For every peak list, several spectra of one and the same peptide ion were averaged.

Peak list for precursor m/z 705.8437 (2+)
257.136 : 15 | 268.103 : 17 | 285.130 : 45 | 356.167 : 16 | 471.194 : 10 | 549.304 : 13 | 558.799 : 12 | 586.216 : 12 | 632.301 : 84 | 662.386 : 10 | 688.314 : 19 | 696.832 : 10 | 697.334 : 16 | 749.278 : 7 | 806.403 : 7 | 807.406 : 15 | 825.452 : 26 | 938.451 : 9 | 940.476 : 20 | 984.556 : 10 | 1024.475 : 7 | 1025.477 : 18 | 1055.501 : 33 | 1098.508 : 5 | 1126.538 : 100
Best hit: FHADDYINFLR
Reliability: 99%
Close rivals: none in contention
Molecular formula: C66H91N17O18
Monoisotopic mass: 1409.6728 Da
Peak identities:
257.136  a2
285.130  b2
356.167  b3
471.194  b4
549.304  y4
586.216  b5
632.301  y10^2+
662.386  y5
696.832  prec-H2O^2+
697.334  prec-H2O^2+ isotope
749.278  b6
825.452  y6
940.476  y7
1055.501  y8
1126.538  y9

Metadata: Organism(s): Zea mays. MS/MS fragmentation: CID.